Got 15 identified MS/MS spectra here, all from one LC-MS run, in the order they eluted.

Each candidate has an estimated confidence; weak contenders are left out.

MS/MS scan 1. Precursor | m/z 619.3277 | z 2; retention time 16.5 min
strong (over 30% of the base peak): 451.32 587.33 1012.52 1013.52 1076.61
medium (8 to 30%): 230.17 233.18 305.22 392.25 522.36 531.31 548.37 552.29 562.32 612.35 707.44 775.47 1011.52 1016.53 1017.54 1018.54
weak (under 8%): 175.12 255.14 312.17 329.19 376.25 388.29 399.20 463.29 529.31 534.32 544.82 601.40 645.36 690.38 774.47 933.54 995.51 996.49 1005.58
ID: [TMTpro]-AADM[Oxidation]LSGPR - probable
Peak labels: 175.12 [y1], 255.14 [y2-17], 305.22 [intact tag], 312.17 [y3-17], 329.19 [y3], 376.25 [b1], 399.20 [y4-17], 529.31 [y5], 534.32 [a3], 562.32 [b3], 587.33 [precursor-64^2], 612.35 [y6-64], 645.36 [b4-64]

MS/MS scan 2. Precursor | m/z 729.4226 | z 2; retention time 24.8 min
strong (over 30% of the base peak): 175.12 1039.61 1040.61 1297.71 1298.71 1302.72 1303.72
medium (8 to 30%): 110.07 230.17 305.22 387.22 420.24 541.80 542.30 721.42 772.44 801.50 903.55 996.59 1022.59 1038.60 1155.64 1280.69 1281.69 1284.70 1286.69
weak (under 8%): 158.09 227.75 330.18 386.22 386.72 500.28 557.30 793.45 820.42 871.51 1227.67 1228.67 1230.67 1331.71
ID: [TMTpro]-DHTLVQTIAR - probable
Peak labels: 110.07 [immonium H], 158.09 [y1-17], 175.12 [y1], 305.22 [intact tag], 420.24 [b1], 541.80 [b7-17^2], 557.30 [b2], 1038.60 [y9]

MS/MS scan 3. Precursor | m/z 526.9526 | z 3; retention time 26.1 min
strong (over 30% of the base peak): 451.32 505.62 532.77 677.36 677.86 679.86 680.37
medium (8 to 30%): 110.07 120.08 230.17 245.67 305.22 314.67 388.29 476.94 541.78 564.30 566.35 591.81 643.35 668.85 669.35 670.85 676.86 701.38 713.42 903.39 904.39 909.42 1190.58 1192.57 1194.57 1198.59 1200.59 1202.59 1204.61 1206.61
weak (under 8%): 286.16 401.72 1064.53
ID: [TMTpro]-M[Oxidation]REEFDK[TMTpro] - probable
Peak labels: 120.08 [immonium F], 305.22 [intact tag], 451.32 [y1], 505.62 [precursor-64^3], 564.30 [y6^2], 566.35 [y2], 713.42 [y3], 1064.53 [b6-64]

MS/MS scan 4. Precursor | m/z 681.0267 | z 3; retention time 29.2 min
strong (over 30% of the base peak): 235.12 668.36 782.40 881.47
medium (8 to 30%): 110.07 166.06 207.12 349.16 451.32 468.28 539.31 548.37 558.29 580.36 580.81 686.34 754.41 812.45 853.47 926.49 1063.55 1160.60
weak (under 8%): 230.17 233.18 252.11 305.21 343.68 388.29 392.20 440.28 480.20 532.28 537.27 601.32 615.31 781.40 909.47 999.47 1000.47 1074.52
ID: [TMTpro]-YAENVPHNMTEK[TMTpro] - confident
Peak labels: 110.07 [immonium H], 207.12 [int PH-28], 235.12 [int PH], 252.11 [int HN], 305.21 [intact tag], 349.16 [int PHN], 440.28 [a1], 451.32 [y1], 468.28 [b1], 480.20 [int PHNM], 532.28 [y6^2], 539.31 [b2], 558.29 [b7^2], 580.36 [y2], 580.81 [y7^2], 615.31 [b8^2], 668.36 [b3], 754.41 [a4], 782.40 [b4], 812.45 [y4], 853.47 [a5], 881.47 [b5], 909.47 [y5-17], 926.49 [y5], 1063.55 [y6], 1160.60 [y7]

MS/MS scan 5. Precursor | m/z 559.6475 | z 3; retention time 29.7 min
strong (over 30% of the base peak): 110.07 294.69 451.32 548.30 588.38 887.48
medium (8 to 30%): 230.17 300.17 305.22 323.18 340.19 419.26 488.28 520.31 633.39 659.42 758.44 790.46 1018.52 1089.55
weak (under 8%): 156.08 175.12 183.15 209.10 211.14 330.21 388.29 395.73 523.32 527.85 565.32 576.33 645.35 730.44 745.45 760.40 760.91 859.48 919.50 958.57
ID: [TMTpro]-GGEPLEMAHK[TMTpro] - confident
Peak labels: 110.07 [immonium H], 183.15 [int PL-28], 209.10 [int AH], 211.14 [int PL], 294.69 [y2^2], 305.22 [intact tag], 330.21 [y3^2], 340.19 [int EPL], 395.73 [y4^2], 419.26 [b2], 451.32 [y1], 520.31 [a3], 548.30 [b3], 565.32 [y7^2], 588.38 [y2], 645.35 [b4], 659.42 [y3], 730.44 [a5], 758.44 [b5], 790.46 [y4], 859.48 [a6], 887.48 [b6], 919.50 [y5], 1018.52 [b7], 1089.55 [b8]

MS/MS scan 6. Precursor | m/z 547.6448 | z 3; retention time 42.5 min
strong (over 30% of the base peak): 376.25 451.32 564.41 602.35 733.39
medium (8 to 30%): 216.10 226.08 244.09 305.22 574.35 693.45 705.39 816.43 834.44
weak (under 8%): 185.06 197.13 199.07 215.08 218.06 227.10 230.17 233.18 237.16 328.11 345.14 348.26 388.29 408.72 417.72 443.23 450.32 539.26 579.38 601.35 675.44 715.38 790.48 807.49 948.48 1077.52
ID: [TMTpro]-APEMTNELK[TMTpro] - confident
Peak labels: 216.10 [int TN], 226.08 [int NE-18], 227.10 [int PE], 244.09 [int NE], 305.22 [intact tag], 345.14 [int TNE], 348.26 [a1], 376.25 [b1], 451.32 [y1], 564.41 [y2], 574.35 [a3], 602.35 [b3], 675.44 [y3-18], 693.45 [y3], 705.39 [a4], 715.38 [b4-18], 733.39 [b4], 807.49 [y4], 816.43 [b5-18], 834.44 [b5], 948.48 [b6], 1077.52 [b7]

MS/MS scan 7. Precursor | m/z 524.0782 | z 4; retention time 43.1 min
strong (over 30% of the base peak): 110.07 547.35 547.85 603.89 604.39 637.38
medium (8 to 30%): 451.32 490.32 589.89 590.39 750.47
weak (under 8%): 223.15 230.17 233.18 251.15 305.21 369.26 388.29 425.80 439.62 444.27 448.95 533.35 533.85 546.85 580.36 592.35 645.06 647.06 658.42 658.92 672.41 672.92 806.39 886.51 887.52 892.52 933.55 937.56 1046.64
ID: [TMTpro]-K[TMTpro]IENIHIGEK[TMTpro] - confident
Peak labels: 110.07 [immonium H], 223.15 [int IH-28], 251.15 [int IH], 305.21 [intact tag], 369.26 [b1^2], 425.80 [b2^2], 444.27 [y5^2], 451.32 [y1], 490.32 [b3^2], 547.35 [b4^2], 547.85 [b4^2 iso1], 580.36 [y2], 603.89 [b5^2], 604.39 [b5^2 iso1], 637.38 [y3], 672.41 [b6^2], 672.92 [b6^2 iso1], 750.47 [y4], 887.52 [y5]

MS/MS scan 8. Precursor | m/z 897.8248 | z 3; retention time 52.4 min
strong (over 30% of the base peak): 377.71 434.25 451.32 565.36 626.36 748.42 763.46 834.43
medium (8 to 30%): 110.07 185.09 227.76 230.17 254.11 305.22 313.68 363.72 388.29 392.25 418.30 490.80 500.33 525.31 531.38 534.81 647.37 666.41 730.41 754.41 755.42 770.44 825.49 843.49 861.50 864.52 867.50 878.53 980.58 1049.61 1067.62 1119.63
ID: [TMTpro]-SPHQLLSPSSFSPSATPSQK[TMTpro] - confident
Peak labels: 110.07 [immonium H], 185.09 [int SP], 305.22 [intact tag], 313.68 [b3^2], 377.71 [b4^2], 392.25 [b1], 434.25 [b5^2], 451.32 [y1], 490.80 [b6^2], 525.31 [b7-18^2], 626.36 [b3], 666.41 [y3], 754.41 [b4], 763.46 [y4], 864.52 [y5], 867.50 [b5], 980.58 [b6], 1049.61 [b7-18], 1067.62 [b7], 1119.63 [y8]

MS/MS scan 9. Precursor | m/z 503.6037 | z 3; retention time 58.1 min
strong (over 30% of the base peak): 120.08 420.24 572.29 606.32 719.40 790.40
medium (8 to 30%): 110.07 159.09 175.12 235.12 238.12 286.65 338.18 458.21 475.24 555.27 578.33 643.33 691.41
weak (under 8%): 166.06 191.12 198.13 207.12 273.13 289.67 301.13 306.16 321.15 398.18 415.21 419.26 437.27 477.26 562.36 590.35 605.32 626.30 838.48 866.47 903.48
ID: [TMTpro]-DWLFAPHYR - confident
Peak labels: 110.07 [immonium H], 120.08 [immonium F], 159.09 [immonium W], 175.12 [y1], 207.12 [int PH-28], 235.12 [int PH], 238.12 [y3^2], 273.13 [int HY-28], 286.65 [y4^2], 301.13 [int HY], 306.16 [int APH], 321.15 [y2-17], 338.18 [y2], 398.18 [int PHY], 420.24 [b1], 458.21 [y3-17], 475.24 [y3], 555.27 [y4-17], 572.29 [y4], 578.33 [a2], 606.32 [b2], 626.30 [y5-17], 643.33 [y5], 691.41 [a3], 719.40 [b3], 790.40 [y6], 838.48 [a4], 866.47 [b4], 903.48 [y7]

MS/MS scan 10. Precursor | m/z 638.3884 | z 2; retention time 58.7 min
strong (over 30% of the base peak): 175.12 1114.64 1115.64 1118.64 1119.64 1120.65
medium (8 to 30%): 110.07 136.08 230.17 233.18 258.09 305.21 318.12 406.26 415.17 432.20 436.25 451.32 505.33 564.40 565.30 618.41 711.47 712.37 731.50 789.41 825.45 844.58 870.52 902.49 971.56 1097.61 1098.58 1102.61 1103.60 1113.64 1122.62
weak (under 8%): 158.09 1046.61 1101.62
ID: [TMTpro]-TVLLLPC[Carbamidomethyl]R - probable
Peak labels: 158.09 [y1-17], 175.12 [y1], 305.21 [intact tag], 318.12 [y2-17], 406.26 [b1], 415.17 [y3-17], 432.20 [y3], 505.33 [b2], 618.41 [b3], 731.50 [b4], 844.58 [b5], 870.52 [y7]
Probable co-eluting peptide: [TMTpro]-FSSYLLSR (2+, m/z 638.86): 789.41 [b4], 825.45 [y7], 902.49 [b5], 1102.61 [b7]

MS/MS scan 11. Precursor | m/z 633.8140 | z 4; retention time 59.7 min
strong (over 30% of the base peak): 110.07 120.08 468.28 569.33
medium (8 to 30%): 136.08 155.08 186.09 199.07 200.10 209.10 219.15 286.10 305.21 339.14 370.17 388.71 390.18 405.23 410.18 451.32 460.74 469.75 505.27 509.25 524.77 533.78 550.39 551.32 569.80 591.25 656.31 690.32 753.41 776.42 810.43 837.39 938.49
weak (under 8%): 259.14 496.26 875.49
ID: [TMTpro]-YTPSGQAGAAASESLFVSNHAY - probable
Peak labels: 110.07 [immonium H], 120.08 [immonium F], 136.08 [immonium Y], 186.09 [int GQ], 200.10 [int QA], 209.10 [int HA], 305.21 [intact tag], 339.14 [int SNH], 370.17 [int PSGQ], 390.18 [y3], 410.18 [int SNHA], 468.28 [b1], 551.32 [b2-18], 569.33 [b2], 591.25 [y5], 690.32 [y6], 753.41 [b4], 810.43 [b5], 837.39 [y7], 938.49 [b6]

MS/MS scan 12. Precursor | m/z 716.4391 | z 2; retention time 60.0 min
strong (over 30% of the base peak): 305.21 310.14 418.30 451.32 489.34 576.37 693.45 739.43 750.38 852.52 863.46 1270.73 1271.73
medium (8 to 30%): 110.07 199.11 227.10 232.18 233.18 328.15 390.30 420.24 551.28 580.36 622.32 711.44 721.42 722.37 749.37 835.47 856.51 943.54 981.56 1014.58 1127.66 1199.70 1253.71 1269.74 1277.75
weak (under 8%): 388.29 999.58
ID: [TMTpro]-LASYLEK[TMTpro] - confident
Peak labels: 305.21 [intact tag], 390.30 [a1], 418.30 [b1], 420.24 [y4-17^2], 451.32 [y1], 489.34 [b2], 576.37 [b3], 580.36 [y2], 693.45 [y3], 711.44 [a4], 721.42 [b4-18], 739.43 [b4], 852.52 [b5], 856.51 [y4], 943.54 [y5], 981.56 [b6], 1014.58 [y6]

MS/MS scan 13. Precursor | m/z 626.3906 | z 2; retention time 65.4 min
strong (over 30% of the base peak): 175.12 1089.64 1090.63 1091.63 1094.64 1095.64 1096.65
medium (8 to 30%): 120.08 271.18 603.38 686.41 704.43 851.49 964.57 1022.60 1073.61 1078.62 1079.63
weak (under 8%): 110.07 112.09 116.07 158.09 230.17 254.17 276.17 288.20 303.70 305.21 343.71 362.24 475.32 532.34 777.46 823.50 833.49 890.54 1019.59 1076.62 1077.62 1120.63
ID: [TMTpro]-GLGATFILR - confident
Peak labels: 112.09 [immonium R-17], 120.08 [immonium F], 158.09 [y1-17], 175.12 [y1], 271.18 [y2-17], 288.20 [y2], 305.21 [intact tag], 362.24 [b1], 475.32 [b2], 532.34 [b3], 603.38 [b4], 686.41 [b5-18], 704.43 [b5], 777.46 [y7], 823.50 [a6], 833.49 [b6-18], 851.49 [b6], 890.54 [y8], 964.57 [b7]

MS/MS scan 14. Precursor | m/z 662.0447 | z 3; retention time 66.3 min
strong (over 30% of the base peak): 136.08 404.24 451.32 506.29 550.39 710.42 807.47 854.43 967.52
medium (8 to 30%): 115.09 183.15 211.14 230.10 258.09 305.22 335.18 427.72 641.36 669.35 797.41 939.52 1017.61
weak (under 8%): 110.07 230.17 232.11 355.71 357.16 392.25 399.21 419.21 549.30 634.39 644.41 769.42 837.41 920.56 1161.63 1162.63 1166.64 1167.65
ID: [TMTpro]-SNYQGLPLPC[Carbamidomethyl]VK[TMTpro] - confident
Peak labels: 136.08 [immonium Y], 183.15 [int LP-28], 211.14 [int LP], 230.10 [int PC[Carbamidomethyl]-28], 258.09 [int PC[Carbamidomethyl]], 305.22 [intact tag], 355.71 [y3^2], 357.16 [int PC[Carbamidomethyl]V], 392.25 [b1], 404.24 [y4^2], 451.32 [y1], 506.29 [b2], 550.39 [y2], 641.36 [a3], 669.35 [b3], 710.42 [y3], 769.42 [a4], 797.41 [b4], 807.47 [y4], 837.41 [b5-17], 854.43 [b5], 920.56 [y5], 939.52 [a6], 967.52 [b6], 1017.61 [y6]

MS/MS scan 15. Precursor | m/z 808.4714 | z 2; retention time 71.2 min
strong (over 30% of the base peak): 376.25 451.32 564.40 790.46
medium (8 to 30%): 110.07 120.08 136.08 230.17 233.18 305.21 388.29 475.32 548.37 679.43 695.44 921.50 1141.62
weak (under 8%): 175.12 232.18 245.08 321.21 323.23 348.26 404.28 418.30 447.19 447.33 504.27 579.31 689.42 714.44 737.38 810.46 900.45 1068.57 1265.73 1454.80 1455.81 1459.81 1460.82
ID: [TMTpro]-AVPSFDFPK[TMTpro] - confident
Peak labels: 120.08 [immonium F], 305.21 [intact tag], 348.26 [a1], 376.25 [b1], 447.19 [int PSFD], 447.33 [a2], 451.32 [y1], 475.32 [b2], 548.37 [y2], 695.44 [y3], 810.46 [y4], 921.50 [b6], 1068.57 [b7], 1141.62 [y7]

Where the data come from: The biological source of the sample is Homo sapiens. The study extends TMTpro isobaric tagging to a 35-plex set by adding deuterium-containing reporter variants, normalising non-deuterated and deuterated channels as separate sub-plexes joined by a bridge channel. The approach was applied to compare protein expression between human cell lines and to a cysteine chemoproteomics experiment for compounds binding Pin1 cysteine-113. Sample details: material: cells. For digestion, trypsin was used. The fragments were produced by HCD.